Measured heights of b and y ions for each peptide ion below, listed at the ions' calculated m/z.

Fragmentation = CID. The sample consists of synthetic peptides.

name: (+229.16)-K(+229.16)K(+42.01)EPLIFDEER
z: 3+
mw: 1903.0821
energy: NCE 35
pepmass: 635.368
MZ: [294.218, 304.162, 379.270, 433.204, 443.792, 492.318, 509.764, 548.231, 548.860, 587.428, 605.402, 678.936, 695.299, 736.450, 757.534, 800.971, 808.384, 865.492, 886.576, 921.468, 1018.520, 1147.563, 1317.668]
height: [20, 290, 70, 260, 650, 70, 20, 20, 360, 40, 340, 110, 80, 1000, 20, 690, 60, 260, 60, 10, 190, 10, 20]
label: ["b1++", "y2", "b2++", "y3", "b3++", "b4++", "y8++", "y4", "b5++", "b1", "b6++", "b7++", "y5", "b8++", "b2", "b9++", "y6", "b10++", "b3", "y7", "y8", "y9", "y10"]

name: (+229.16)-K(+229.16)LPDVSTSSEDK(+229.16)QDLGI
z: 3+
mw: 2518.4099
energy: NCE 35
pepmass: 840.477
MZ: [294.218, 350.760, 456.800, 506.334, 549.850, 587.428, 600.374, 643.890, 687.406, 700.512, 751.927, 754.886, 809.440, 902.551, 912.592, 988.069, 1011.660, 1017.578, 1052.099, 1098.692, 1109.612, 1146.620, 1233.652, 1320.684, 1421.732, 1508.764, 1607.833]
height: [24, 48, 1000, 95, 143, 71, 71, 95, 48, 71, 143, 24, 357, 238, 71, 95, 48, 119, 119, 24, 95, 71, 71, 71, 24, 48, 119]
label: ["b1++", "b2++", "b4++", "b5++", "b6++", "b1", "b7++", "b8++", "b9++", "b2", "b10++", "y12++", "b11++", "y6", "b4", "b12++", "b5", "y7", "b13++", "b6", "b14++", "y8", "y9", "y10", "y11", "y12", "y13"]

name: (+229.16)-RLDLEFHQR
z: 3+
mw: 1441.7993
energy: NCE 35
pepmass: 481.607
MZ: [175.119, 193.639, 220.622, 250.181, 294.156, 303.178, 307.695, 358.677, 364.237, 386.271, 415.219, 428.758, 440.236, 499.355, 502.292, 529.275, 570.822, 587.305, 614.382, 634.851, 716.347, 727.466, 829.432, 856.509, 1003.577]
height: [60, 30, 20, 10, 30, 50, 1000, 20, 30, 30, 60, 180, 80, 20, 80, 30, 100, 100, 20, 160, 30, 10, 250, 10, 10]
label: ["y1", "b1++", "y3++", "b2++", "y4++", "y2", "b3++", "y5++", "b4++", "b1", "y6++", "b5++", "y3", "b2", "b6++", "y8++", "b7++", "y4", "b3", "b8++", "y5", "b4", "y6", "b5", "b6"]

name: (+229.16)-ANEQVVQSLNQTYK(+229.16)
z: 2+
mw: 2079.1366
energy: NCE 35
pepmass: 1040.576
MZ: [301.207, 376.276, 415.250, 539.339, 541.806, 544.293, 640.387, 655.369, 672.351, 768.445, 768.933, 771.420, 870.488, 882.488, 995.572, 998.547, 1082.604, 1085.579, 1198.663, 1210.663, 1309.731, 1312.706, 1408.800, 1440.764, 1536.858, 1541.812, 1665.901, 1704.875, 1779.944]
height: [70, 300, 130, 260, 10, 370, 370, 20, 820, 170, 60, 1000, 800, 540, 310, 700, 770, 210, 110, 780, 910, 140, 200, 180, 180, 110, 40, 140, 110]
label: ["b1", "y1", "b2", "y2", "y7++", "b3", "y3", "y9++", "b4", "y4", "y11++", "b5", "b6", "y5", "y6", "b7", "y7", "b8", "b9", "y8", "y9", "b10", "y10", "b11", "y11", "b12", "y12", "b13", "y13"]

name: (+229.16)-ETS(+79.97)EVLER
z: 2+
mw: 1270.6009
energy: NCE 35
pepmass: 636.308
MZ: [304.162, 359.213, 417.246, 460.260, 516.314, 627.259, 645.357, 756.301, 812.355, 855.370, 913.403, 968.454, 1097.496]
height: [50, 80, 150, 20, 130, 1000, 130, 20, 30, 160, 20, 60, 110]
label: ["y2", "b1", "y3", "b2", "y4", "b3", "y5", "b4", "y6", "b5", "y7", "b6", "b7"]

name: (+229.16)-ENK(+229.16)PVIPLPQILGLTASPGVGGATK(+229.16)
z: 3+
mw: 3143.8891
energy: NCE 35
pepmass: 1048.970
MZ: [376.276, 458.277, 477.323, 501.793, 513.821, 548.361, 570.363, 605.382, 618.889, 662.403, 675.431, 723.958, 761.472, 787.987, 818.493, 830.514, 844.529, 898.528, 901.071, 915.546, 929.582, 986.124, 1002.578, 1003.596, 1026.635, 1036.648, 1072.166, 1073.615, 1115.682, 1139.719, 1158.199, 1174.663, 1192.719, 1242.254, 1270.764, 1287.747, 1334.794, 1344.768, 1349.856, 1385.318, 1457.853, 1574.967, 1688.051, 1796.048, 1801.135]
height: [20, 50, 30, 20, 20, 20, 60, 50, 20, 220, 150, 10, 30, 190, 80, 100, 230, 60, 270, 990, 360, 630, 510, 230, 50, 130, 150, 280, 1000, 330, 10, 260, 30, 190, 60, 40, 30, 150, 210, 30, 40, 10, 20, 10, 20]
label: ["y1", "y8++", "y2", "y9++", "b5++", "y3", "b6++", "y4", "b7++", "y5", "b8++", "b9++", "y6", "b10++", "y7", "b3", "b11++", "y17++", "b12++", "y8", "b13++", "b14++", "y9", "y19++", "b5", "b15++", "b16++", "y10", "b17++", "b6", "y22++", "y11", "b19++", "b20++", "b21++", "y12", "b23++", "y13", "b8", "b24++", "y14", "b10", "b11", "y17", "b12"]

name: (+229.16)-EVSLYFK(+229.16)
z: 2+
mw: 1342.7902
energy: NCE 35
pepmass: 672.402
MZ: [359.213, 376.276, 400.249, 443.765, 458.281, 523.344, 545.313, 658.397, 686.407, 799.492, 821.461, 886.524, 968.529, 985.592]
height: [950, 610, 70, 20, 540, 740, 550, 630, 760, 410, 590, 1000, 280, 660]
label: ["b1", "y1", "y4++", "y5++", "b2", "y2", "b3", "b4", "y3", "y4", "b5", "y5", "b6", "y6"]

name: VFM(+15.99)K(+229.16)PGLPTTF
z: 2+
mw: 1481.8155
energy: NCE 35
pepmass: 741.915
MZ: [267.134, 394.180, 465.234, 509.801, 545.329, 558.328, 578.318, 608.852, 618.847, 635.340, 659.376, 692.381, 732.393, 751.437, 905.512, 1018.596, 1089.651, 1216.696, 1236.686]
height: [50, 20, 500, 40, 20, 50, 40, 220, 130, 10, 560, 50, 550, 350, 30, 1000, 100, 10, 10]
label: ["y2", "b3", "y4", "b7++", "y8++", "b8++", "y5", "b9++", "y9++", "y6", "b10++", "y10++", "y7", "b4", "b6", "b7", "y8", "b9", "y9"]

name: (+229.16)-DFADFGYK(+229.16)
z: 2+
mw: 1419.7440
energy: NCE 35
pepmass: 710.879
MZ: [345.197, 376.276, 492.266, 539.339, 563.303, 596.361, 678.330, 743.429, 825.398, 858.456, 882.419, 929.493, 1045.483, 1076.561]
height: [190, 120, 100, 60, 110, 160, 1000, 880, 90, 130, 60, 110, 70, 150]
label: ["b1", "y1", "b2", "y2", "b3", "y3", "b4", "y4", "b5", "y5", "b6", "y6", "b7", "y7"]

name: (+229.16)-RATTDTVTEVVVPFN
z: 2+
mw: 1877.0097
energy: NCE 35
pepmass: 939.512
MZ: [377.182, 476.250, 538.301, 558.356, 602.822, 652.356, 701.891, 751.425, 774.431, 799.951, 803.430, 873.485, 875.478, 904.477, 974.547, 1075.594, 1204.637, 1303.706, 1402.774, 1501.842]
height: [170, 70, 20, 10, 80, 510, 900, 1000, 180, 90, 50, 110, 240, 80, 20, 50, 30, 50, 80, 420]
label: ["y3", "y4", "b8++", "b3", "b9++", "b10++", "b11++", "b12++", "b5", "b13++", "y7", "b14++", "b6", "y8", "b7", "b8", "b9", "b10", "b11", "b12"]